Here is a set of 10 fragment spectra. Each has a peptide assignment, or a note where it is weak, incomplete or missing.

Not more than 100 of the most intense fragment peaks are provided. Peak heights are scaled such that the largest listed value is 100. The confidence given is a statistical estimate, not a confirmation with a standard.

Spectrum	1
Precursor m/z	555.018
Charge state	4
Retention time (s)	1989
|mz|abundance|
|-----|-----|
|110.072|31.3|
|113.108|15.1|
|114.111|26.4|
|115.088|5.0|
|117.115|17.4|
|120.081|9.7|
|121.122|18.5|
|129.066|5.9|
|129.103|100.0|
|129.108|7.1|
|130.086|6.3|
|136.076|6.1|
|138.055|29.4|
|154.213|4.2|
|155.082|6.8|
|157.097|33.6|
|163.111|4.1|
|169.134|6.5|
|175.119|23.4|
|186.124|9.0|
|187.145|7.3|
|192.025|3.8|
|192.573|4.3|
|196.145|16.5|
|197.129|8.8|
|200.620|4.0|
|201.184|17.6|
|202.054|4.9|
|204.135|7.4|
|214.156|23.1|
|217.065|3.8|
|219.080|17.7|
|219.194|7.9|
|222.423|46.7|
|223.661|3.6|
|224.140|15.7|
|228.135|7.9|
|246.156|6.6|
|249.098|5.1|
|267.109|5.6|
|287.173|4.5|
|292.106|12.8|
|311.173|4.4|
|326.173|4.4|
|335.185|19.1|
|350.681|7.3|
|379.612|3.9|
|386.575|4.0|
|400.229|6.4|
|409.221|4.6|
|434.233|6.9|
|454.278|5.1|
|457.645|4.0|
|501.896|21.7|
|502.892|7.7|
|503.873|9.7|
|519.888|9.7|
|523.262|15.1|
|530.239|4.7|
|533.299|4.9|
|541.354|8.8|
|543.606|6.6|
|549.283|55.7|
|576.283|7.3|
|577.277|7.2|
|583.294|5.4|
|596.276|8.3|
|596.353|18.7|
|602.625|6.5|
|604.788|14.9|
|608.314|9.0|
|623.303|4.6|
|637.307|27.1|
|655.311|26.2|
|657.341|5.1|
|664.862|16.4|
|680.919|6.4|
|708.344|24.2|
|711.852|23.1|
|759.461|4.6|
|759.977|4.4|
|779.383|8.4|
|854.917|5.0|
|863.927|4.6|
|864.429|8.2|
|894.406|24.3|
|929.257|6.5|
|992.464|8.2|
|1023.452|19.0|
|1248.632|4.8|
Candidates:
- (carb)-FHPEQLITGKEDAANNYAR (prob. 90%)
PTMs: carbamylation on the N-terminus | Bonds covered: 13 of 18
Peak annotations:
110.07	immonium H
637.31	y5
655.31	y12++
894.41	y8
708.34	y6
175.12	y1
711.85	y13++
1023.45	y9
523.26	y4
604.79	y11++
120.08	immonium F
779.38	y7
596.28	y11-NH3++
576.28	y10++
246.16	y2
136.08	immonium Y
409.22	y3
287.17	TGK internal

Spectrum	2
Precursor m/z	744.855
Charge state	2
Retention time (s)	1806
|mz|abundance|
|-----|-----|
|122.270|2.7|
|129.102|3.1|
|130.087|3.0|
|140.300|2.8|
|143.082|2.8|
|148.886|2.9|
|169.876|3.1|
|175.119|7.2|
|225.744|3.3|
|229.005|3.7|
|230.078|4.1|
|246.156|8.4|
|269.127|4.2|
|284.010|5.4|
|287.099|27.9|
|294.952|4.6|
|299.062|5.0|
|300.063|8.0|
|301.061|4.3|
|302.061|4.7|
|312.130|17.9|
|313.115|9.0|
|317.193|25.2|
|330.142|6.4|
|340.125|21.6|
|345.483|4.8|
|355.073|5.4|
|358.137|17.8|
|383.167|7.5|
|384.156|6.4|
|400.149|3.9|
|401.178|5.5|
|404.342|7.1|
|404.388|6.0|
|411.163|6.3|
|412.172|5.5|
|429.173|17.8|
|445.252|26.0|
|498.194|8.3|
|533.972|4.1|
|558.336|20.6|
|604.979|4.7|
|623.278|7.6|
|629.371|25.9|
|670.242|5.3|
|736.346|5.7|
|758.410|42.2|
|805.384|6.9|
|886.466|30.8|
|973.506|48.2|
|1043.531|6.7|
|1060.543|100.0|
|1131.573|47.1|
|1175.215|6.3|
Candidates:
- GGGDAASSQEALQAAR (prob. 99%)
PTMs: none | Bonds covered: 12 of 15
Peak annotations:
1060.54	y10
973.51	y9
1131.57	y11
758.41	y7
886.47	y8
287.10	b4
445.25	y4
629.37	y6
317.19	y3
340.13	b5-H2O
558.34	y5
358.14	b5
429.17	b6
246.16	y2
498.19	b7-H2O
175.12	y1
330.14	a5
411.16	b6-H2O
736.35	precursor-NH3++
401.18	a6
230.08	GGD internal
143.08	AA internal

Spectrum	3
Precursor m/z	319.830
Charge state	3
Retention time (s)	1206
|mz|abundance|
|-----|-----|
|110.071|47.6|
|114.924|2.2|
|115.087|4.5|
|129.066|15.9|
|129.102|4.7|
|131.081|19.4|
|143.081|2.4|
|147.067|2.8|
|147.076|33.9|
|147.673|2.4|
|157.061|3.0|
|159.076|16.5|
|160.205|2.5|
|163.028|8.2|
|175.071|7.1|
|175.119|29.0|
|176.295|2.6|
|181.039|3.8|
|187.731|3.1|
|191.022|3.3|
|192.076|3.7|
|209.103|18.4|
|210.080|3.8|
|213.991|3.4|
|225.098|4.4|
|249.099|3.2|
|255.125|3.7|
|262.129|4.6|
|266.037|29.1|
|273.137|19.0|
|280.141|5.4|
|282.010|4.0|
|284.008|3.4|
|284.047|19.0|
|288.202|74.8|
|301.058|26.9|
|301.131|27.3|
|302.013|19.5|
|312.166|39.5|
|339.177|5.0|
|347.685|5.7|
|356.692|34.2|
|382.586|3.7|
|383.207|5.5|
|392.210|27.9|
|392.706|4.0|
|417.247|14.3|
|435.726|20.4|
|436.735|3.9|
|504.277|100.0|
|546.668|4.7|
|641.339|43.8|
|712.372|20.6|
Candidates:
- SSAAHSEIR (prob. 99%)
PTMs: none | Bonds covered: 8 of 8
Peak annotations:
504.28	y4
288.20	y2
110.07	immonium H
641.34	y5
312.17	y5-H2O++
356.69	y6++
147.08	a2
175.12	y1
392.21	y7++
712.37	y6
435.73	y8++
131.08	SA-CO internal
209.10	AH internal
159.08	SA internal
417.25	y3
175.07	b2
347.69	y6-H2O++
383.21	y7-H2O++
280.14	AAH internal
115.09	AA-CO internal
225.10	HS internal
157.06	b2-H2O
143.08	AA internal

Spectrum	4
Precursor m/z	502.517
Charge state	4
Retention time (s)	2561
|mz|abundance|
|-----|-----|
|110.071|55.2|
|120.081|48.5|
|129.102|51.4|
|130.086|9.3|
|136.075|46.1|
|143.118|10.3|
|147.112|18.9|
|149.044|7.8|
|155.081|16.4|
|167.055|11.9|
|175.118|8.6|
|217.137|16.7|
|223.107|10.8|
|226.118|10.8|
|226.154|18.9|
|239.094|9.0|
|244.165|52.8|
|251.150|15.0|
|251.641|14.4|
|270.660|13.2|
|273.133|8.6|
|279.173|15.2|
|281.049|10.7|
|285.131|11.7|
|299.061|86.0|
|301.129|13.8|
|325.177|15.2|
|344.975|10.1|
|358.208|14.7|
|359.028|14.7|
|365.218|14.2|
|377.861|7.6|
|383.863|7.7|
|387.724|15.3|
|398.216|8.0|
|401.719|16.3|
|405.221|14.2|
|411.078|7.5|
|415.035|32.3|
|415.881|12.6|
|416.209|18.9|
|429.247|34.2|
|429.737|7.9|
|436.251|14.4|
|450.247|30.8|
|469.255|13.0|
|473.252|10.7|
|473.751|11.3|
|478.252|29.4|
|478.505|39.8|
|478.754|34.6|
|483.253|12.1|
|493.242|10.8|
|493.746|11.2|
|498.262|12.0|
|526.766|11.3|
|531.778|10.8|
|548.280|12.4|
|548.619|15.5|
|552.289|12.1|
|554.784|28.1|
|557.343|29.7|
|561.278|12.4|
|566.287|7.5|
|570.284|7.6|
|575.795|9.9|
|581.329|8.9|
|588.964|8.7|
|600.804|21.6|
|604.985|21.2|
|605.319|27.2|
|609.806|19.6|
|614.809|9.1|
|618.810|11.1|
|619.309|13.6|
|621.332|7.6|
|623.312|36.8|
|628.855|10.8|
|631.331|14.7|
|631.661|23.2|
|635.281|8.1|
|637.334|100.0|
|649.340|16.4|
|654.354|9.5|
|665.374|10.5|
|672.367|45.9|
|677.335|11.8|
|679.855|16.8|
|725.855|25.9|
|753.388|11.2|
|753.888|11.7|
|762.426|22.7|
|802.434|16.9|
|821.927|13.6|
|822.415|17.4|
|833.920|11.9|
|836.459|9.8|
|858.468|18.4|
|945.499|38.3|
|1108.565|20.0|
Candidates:
- PPGIHFLHYSSVDKANPK (prob. 99%)
PTMs: none | Bonds covered: 16 of 17
Peak annotations:
637.33	y17+++
110.07	immonium H
244.17	y2
129.10	y1-H2O
120.08	immonium F
136.08	immonium Y
672.37	y6
478.51	y17++++ isotope
945.50	y9
623.31	y11++
478.75	y17++++ 2nd isotope
429.25	y4
450.25	b8++
557.34	y5
478.25	y17++++
554.78	y10++
605.32	y16+++ isotope
725.86	b13++
762.43	b7
604.99	y16+++
1108.57	y10
609.81	b11-H2O++
147.11	y1
226.15	y2-H2O
858.47	y8
679.86	y12++
155.08	PG internal
649.34	b6
548.62	y14+++ isotope
325.18	b6++
279.17	y5++
251.15	IH internal
631.33	b6-H2O
358.21	y3
251.64	b5++
405.22	PGIH internal
365.22	b4
301.13	HY internal
821.93	y14++
619.31	b11++ isotope
270.66	y5-NH3++
415.88	y11+++
548.28	y14+++
561.28	FLHY internal
552.29	PGIHF internal
498.26	precursor-NH3++++
285.13	HF internal
753.89	y13++ isotope
473.75	y9++ isotope
753.39	y13++
618.81	b11++
531.78	b9++
473.25	y9++
665.37	PGIHFL internal
654.35	y6-H2O
130.09	y1-NH3
273.13	HY-CO internal
398.22	IHF internal
429.74	y8++
383.86	b10+++
566.29	b10-H2O++

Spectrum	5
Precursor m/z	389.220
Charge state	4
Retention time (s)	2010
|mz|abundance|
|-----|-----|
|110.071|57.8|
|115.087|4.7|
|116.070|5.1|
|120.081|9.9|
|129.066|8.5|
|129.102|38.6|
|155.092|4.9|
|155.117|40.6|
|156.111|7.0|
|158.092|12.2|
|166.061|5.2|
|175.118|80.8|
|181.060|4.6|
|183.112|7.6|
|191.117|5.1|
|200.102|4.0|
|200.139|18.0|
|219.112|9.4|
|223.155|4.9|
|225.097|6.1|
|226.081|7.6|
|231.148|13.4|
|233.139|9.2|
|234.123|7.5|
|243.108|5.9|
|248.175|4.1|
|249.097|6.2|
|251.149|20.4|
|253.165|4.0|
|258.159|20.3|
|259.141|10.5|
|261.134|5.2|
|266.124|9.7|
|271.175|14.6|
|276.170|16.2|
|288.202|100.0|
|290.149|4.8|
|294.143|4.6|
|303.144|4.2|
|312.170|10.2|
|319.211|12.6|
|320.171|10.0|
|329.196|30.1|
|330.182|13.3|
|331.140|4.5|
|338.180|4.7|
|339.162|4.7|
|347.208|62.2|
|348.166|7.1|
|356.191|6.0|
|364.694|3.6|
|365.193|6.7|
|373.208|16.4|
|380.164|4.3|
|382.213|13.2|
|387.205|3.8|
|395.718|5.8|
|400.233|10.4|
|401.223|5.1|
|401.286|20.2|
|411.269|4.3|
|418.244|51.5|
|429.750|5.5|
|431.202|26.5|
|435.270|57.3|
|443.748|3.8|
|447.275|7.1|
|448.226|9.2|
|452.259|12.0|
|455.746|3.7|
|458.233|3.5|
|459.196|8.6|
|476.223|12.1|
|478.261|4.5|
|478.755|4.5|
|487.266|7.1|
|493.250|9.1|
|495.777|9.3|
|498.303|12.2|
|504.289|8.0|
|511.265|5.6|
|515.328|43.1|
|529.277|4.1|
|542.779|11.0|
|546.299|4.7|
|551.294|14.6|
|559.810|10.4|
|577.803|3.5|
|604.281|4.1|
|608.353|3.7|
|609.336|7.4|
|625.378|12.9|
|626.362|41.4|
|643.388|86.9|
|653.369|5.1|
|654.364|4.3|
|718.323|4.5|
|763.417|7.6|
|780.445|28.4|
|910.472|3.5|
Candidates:
- KFAAQNLHQNLIR at M+1 (prob. 90%)
PTMs: none | Bonds covered: 10 of 12
Peak annotations:
288.20	y2
643.39	y5
175.12	y1
347.21	b3
110.07	immonium H
418.24	b4
515.33	y4
626.36	y5-NH3
329.20	b3-H2O
780.45	y6
251.15	LH internal
258.16	b2-H2O
401.29	y3
276.17	b2
271.18	y2-NH3
330.18	b3-NH3
382.21	y6-NH3++
319.21	a3
498.30	y4-NH3
158.09	y1-NH3
259.14	b2-NH3
400.23	b4-H2O
559.81	y9-NH3++
120.08	immonium F
266.12	HQ internal
219.11	FA internal
495.78	y8-NH3++
493.25	QNLH internal
504.29	y8++
763.42	y6-NH3
365.19	NLH internal
356.19	QNL internal
243.11	QN internal
511.27	b9-NH3++
191.12	FA-CO internal
223.16	LH-CO internal
290.15	FAA internal
546.30	b5
380.16	HQN internal
248.18	a2
529.28	b5-NH3
200.10	AQ internal
455.75	b8++

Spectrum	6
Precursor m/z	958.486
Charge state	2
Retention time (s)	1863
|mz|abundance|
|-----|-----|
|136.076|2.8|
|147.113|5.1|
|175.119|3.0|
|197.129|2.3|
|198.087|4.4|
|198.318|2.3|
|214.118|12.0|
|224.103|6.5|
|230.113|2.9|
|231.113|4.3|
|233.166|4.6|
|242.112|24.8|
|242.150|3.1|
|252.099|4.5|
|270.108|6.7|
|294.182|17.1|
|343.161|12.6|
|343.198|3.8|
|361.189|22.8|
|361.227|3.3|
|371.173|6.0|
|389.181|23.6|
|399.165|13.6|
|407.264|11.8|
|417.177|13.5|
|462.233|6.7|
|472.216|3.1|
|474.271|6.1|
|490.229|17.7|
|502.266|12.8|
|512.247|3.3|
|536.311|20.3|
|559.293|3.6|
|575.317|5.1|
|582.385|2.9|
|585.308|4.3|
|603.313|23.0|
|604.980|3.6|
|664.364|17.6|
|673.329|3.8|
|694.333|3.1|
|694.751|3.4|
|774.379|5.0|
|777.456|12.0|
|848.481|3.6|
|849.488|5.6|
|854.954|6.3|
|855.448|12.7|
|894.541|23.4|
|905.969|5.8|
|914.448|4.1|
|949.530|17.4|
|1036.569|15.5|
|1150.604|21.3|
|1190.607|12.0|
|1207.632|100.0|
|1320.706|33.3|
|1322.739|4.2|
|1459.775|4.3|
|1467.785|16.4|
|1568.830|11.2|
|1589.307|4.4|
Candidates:
- (ac)-MSSTFIGNSTAIQELFK (prob. 90%)
PTMs: acetylation on the N-terminus | Bonds covered: 14 of 16
Peak annotations:
1207.63	y11
1320.71	y12
1150.60	y10
536.31	y4
664.36	y5
949.53	y8
294.18	y2
1467.79	y13
1036.57	y9
1190.61	y11-NH3
777.46	y6
407.26	y3
1568.83	y14
147.11	y1
848.48	y7
242.15	IQ internal

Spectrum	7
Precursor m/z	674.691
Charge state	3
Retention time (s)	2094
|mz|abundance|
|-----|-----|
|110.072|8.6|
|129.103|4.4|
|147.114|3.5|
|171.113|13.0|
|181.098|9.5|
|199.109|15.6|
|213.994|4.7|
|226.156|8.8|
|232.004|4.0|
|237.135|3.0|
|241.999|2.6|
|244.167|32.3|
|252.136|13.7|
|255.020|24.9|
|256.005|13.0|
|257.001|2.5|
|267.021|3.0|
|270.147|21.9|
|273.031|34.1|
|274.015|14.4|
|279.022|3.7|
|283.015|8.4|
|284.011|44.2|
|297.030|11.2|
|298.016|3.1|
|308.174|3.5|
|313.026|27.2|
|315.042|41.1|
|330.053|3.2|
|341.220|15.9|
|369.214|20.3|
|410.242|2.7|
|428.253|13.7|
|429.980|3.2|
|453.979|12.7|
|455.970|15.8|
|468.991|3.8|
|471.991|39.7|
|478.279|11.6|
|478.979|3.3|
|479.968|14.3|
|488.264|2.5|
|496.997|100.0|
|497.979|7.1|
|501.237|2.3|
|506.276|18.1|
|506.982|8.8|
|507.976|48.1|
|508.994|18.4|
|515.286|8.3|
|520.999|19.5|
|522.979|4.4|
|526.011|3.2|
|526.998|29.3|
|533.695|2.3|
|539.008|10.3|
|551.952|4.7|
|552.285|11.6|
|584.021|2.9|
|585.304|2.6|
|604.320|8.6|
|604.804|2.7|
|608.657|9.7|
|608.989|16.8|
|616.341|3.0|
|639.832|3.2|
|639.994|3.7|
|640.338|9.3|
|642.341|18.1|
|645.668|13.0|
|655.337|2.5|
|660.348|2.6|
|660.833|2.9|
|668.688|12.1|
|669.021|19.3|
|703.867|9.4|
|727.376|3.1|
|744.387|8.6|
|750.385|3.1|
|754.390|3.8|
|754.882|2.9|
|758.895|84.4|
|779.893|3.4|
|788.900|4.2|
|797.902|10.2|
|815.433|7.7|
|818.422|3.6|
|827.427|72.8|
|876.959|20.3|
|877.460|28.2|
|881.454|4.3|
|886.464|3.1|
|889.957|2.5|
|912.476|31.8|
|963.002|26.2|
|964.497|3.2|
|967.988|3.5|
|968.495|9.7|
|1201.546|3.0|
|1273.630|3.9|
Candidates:
- PTAVHPVRDYAAQTSPSPK (prob. 99%)
PTMs: none | Bonds covered: 14 of 18
Peak annotations:
758.90	y14++
827.43	y15++
244.17	y2
912.48	y17++
877.46	y16++ isotope
963.00	y18++
270.15	b3
369.21	b4
876.96	y16++
669.02	precursor-NH3+++
642.34	y18+++
506.28	b5
608.99	y17+++ isotope
341.22	a4
199.11	b2
428.25	y4
252.14	b3-H2O
171.11	a2
668.69	precursor-H2O+++
478.28	a5
797.90	b15++
608.66	y17+++
181.10	b2-H2O
703.87	b13++
226.16	y2-H2O
744.39	y7
110.07	immonium H
604.32	b11++
515.29	y5
815.43	y8
129.10	y1-H2O
788.90	b15-H2O++
754.39	b14++
818.42	y15-H2O++
308.17	AVH internal
147.11	y1
639.83	b12++
727.38	y7-NH3
750.39	y14-NH3++
886.46	y9
616.34	y6
660.83	y12++
410.24	y4-H2O
889.96	b17++
488.26	b5-H2O

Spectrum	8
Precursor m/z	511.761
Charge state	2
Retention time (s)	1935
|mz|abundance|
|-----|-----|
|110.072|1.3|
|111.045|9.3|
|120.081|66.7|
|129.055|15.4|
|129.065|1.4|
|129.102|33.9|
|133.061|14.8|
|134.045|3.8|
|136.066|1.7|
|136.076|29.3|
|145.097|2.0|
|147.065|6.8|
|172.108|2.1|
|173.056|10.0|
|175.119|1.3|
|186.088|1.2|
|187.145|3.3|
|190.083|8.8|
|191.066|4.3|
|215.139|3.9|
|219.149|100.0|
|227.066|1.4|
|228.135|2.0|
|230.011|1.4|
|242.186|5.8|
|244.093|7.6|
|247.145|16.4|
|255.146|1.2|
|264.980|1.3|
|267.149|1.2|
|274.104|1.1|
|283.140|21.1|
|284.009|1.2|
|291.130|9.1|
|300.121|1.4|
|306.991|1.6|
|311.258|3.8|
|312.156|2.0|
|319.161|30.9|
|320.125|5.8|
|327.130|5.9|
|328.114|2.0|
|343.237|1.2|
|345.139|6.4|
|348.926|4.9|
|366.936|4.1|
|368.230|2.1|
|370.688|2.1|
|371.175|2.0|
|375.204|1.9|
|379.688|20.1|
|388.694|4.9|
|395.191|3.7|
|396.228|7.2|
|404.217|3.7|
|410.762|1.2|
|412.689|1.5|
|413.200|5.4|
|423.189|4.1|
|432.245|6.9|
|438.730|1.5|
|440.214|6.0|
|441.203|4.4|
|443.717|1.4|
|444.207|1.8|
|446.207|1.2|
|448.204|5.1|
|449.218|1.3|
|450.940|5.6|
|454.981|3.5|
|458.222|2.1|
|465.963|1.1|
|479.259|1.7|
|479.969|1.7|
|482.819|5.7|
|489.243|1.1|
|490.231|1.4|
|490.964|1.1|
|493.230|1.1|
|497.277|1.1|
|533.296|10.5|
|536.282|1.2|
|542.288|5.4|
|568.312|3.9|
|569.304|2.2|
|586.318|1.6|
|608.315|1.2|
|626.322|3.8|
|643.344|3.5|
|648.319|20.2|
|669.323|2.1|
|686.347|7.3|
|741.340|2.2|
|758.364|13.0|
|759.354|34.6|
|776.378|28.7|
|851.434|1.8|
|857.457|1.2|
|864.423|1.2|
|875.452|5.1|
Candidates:
- FVQDTLKGD (prob. 99%)
PTMs: none | Bonds covered: 8 of 8
Peak annotations:
219.15	a2
120.08	immonium F
759.35	y7-NH3
319.16	y3
776.38	y7
648.32	y6
379.69	y7-H2O++
247.15	b2
758.36	y7-H2O
533.30	y5
173.06	y2-H2O
244.09	QD internal
686.35	b6-H2O
432.25	y4
345.14	QDT internal
327.13	QDT-H2O internal
242.19	LK internal
875.45	y8
388.69	y7++
191.07	y2
215.14	TL internal
134.05	y1
187.15	TL-CO internal
458.22	QDTL internal
228.14	VQ internal
375.20	b3
444.21	VQDT internal
490.23	b4
267.15	y5++
343.24	TLK internal

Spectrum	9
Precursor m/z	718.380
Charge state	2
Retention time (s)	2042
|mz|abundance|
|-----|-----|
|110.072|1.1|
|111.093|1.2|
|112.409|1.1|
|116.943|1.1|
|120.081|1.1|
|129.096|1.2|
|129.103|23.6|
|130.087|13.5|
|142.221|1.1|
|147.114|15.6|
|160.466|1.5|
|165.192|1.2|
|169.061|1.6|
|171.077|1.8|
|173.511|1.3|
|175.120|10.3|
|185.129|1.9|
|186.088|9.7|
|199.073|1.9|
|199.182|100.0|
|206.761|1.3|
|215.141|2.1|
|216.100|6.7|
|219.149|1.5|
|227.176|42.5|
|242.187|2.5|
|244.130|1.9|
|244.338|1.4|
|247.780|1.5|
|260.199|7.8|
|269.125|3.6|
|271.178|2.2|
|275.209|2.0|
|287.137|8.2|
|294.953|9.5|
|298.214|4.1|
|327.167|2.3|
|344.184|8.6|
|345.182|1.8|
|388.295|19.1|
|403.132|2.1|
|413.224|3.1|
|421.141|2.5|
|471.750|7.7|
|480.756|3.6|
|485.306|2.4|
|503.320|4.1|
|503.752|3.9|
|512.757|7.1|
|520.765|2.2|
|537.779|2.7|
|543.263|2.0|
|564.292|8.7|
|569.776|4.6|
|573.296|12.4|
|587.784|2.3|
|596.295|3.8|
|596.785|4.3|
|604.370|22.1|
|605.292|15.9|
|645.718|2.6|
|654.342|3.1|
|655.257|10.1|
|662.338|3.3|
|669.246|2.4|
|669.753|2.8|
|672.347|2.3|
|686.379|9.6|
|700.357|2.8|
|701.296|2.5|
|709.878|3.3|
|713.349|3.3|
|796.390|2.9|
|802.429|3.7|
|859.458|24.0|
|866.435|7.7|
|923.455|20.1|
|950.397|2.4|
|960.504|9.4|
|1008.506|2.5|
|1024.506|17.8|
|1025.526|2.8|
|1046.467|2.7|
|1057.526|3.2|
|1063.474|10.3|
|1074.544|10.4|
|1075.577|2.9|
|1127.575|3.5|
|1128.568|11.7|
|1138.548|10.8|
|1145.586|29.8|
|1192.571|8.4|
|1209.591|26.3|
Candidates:
- LIANTGM(ox)DTDKIK (prob. 99%)
PTMs: oxidation on M7 | Bonds covered: 10 of 12
Peak annotations:
199.18	a2
227.18	b2
1145.59	y11-CH4SO
1209.59	y11
859.46	y8-CH4SO
129.10	y1-H2O
604.37	y5
923.46	y8
388.30	y3
1024.51	y9
605.29	y11++
147.11	y1
130.09	y1-NH3
573.30	y11-CH4SO++
1138.55	y10
1074.54	y10-CH4SO
186.09	AN internal
686.38	precursor-CH4SO++
960.50	y9-CH4SO
1192.57	y11-NH3
287.14	ANT internal
260.20	y2
866.44	y7
512.76	y9++
216.10	NT internal
569.78	y10++
596.79	y11-NH3++
503.32	y4
298.21	b3
503.75	y9-H2O++
596.30	y11-H2O++
269.13	ANT-H2O internal
480.76	y9-CH4SO++
537.78	y10-CH4SO++
421.14	TGM(ox)D internal
242.19	y2-H2O
485.31	y4-H2O
327.17	TDK-H2O internal
185.13	IA internal
244.13	DK internal
345.18	TDK internal

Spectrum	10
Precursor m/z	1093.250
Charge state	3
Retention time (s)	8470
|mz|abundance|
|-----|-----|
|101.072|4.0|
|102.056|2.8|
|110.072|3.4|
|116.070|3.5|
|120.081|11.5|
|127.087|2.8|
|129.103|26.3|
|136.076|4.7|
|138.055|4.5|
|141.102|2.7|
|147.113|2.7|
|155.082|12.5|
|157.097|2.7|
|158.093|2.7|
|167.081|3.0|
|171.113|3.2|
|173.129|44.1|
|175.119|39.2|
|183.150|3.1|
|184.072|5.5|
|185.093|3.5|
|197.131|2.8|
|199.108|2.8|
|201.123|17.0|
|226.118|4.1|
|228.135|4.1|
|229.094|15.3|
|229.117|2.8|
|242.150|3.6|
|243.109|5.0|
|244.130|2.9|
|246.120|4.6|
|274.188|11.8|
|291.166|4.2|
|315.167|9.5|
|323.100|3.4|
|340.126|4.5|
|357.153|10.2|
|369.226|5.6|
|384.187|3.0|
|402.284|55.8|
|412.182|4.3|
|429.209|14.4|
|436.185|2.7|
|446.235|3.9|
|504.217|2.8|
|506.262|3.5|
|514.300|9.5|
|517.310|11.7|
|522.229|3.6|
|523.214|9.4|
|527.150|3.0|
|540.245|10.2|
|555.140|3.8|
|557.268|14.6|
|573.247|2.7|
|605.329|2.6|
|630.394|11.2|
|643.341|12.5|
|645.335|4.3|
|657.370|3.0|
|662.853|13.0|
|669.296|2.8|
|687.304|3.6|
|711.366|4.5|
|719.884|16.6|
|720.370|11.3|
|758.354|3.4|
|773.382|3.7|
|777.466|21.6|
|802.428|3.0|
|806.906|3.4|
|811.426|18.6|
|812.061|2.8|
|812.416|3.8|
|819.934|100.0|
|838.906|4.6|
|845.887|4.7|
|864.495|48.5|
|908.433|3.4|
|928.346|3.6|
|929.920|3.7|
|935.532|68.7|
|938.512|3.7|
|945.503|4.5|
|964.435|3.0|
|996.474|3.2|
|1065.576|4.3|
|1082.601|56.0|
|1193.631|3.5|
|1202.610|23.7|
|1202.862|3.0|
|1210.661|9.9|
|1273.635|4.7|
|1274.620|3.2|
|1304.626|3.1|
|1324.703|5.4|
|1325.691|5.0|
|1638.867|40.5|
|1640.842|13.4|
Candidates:
- LQRVRQ(deam)EESEQIKTLNNKFASFIDKVR (prob. 25%)
- LQRVRQEESEQIKTLNNKFASFIDKVR at M+1 (prob. 20%)
- LQRVRQEESEQ(deam)IKTLNNKFASFIDKVR (prob. 20%)
- LQRVRQEESEQIKTLN(deam)NKFASFIDKVR (prob. 10%)
Peak annotations (top candidate):
935.53	y8
1082.60	y9
402.28	y3
864.50	y7
175.12	y1
777.47	y6
274.19	y2
517.31	y4
120.08	immonium F
630.39	y5
1324.70	b22++
1065.58	y9-NH3
101.07	immonium Q
242.15	b2
102.06	immonium E
158.09	y1-NH3

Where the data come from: Sample from Homo sapiens. Fragmentation mode: HCD.